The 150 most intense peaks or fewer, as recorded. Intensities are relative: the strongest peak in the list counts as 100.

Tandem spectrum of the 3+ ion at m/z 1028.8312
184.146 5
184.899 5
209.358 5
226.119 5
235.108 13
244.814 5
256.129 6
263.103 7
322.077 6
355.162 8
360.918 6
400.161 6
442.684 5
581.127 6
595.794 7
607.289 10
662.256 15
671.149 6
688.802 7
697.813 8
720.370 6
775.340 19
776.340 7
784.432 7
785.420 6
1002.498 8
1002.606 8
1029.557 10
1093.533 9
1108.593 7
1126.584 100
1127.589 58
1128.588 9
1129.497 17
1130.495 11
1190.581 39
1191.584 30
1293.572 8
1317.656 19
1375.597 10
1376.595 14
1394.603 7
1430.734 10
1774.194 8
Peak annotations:
* 607.289 = y5
* 720.370 = y6 +I
* 1093.533 = y11
* 1190.581 = y12 +P
* 595.794 = y12(2+)
* 263.103 = b2 +FD
* 662.256 = b5 +FHD
* 775.340 = b6 +L
* 1129.497 = b10
* 784.432 = y8-CH4SO
* 1126.584 = y12-CH4SO
* 1375.597 = b12-H2O
* 235.108 = a2
* 226.119 = PAG internal
* 256.129 = PSA internal
* 355.162 = PAGE internal
* 400.161 = DFH internal
* 776.340 = b6 iso1
* 1127.589 = y12-CH4SO iso1
* 1128.588 = y12-CH4SO iso2
* 1130.495 = b10 iso1
* 1191.584 = y12 iso1
* 1376.595 = b12-H2O iso1
ID: FDFHDLPAGEYTIAGFIPSASGAISPM(ox)TR
Match probability: 0.90
Other contenders: n/a
Modifications: oxidation on M27
Theoretical neutral mass: 3083.4699 Da
Precursor mass error: +0.6 ppm
Matched intensity: 73%
Precursor neutral mass: 3083.472 Da
Order taken from the database: F1-D2, F3-D5, P7-E10, Y11-I17, S19-A23, S25-R29

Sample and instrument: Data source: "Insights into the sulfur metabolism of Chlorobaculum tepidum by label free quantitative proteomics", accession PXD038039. The sample under study is from Chlorobaculum tepidum TLS. Sample details: material: whole cell lysate; time: 40 hours post incubation. The proteins underwent trypsin digestion. MS2 fragmentation method: HCD.